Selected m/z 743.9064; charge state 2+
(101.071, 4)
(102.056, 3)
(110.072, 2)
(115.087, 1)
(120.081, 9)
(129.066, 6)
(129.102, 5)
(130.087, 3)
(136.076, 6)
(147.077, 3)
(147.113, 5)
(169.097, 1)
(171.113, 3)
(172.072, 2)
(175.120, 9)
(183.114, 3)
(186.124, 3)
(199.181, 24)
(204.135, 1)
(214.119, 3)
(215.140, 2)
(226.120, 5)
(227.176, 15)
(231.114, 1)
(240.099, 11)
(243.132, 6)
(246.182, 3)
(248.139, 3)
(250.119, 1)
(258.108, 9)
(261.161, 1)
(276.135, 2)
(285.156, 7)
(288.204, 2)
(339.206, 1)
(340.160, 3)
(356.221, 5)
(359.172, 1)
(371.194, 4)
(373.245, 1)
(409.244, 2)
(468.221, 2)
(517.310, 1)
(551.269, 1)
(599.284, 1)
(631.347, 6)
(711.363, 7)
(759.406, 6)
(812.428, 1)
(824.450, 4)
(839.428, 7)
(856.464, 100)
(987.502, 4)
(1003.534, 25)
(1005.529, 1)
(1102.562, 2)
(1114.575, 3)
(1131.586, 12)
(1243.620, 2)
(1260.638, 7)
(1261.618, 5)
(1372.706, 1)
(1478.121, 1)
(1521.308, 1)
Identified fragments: y1 at 175.120; y2 at 288.204; y4 at 517.310; y6 at 759.406; y8 at 1003.534; y9 at 1131.586; y10 at 1260.638; b2 at 227.176; b3 at 356.221; b5 at 631.347; b7 at 856.464; y9-NH3 at 1114.575; y10-NH3 at 1243.620; b7-NH3 at 839.428; a2 at 199.181; int(TI) at 215.140; int(PQ) at 226.120; int(EQ-H2O) at 240.099; int(QF-CO) at 248.139; int(EQ) at 258.108; int(QF) at 276.135; int(PQN) at 340.160; int(LEQ) at 371.194; int(PQNQ) at 468.221; imm Q at 101.071; imm E at 102.056; imm F at 120.081
First choice: LLEQFPQNQTIR, 99%
PTMs: none | Calculated mass: 1485.7940 Da | Error: +2.9 ppm | Source protein: Tetratricopeptide repeat protein (FUT82_12925, A0A0B7GWV2) | Protein positions: 399-410 | Observed mass: 1485.798 Da | Order not shown by the fragments: Q9-T10

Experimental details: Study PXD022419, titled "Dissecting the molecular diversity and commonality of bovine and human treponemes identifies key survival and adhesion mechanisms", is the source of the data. The digest was prepared with trypsin. These spectra were measured on Q Exactive.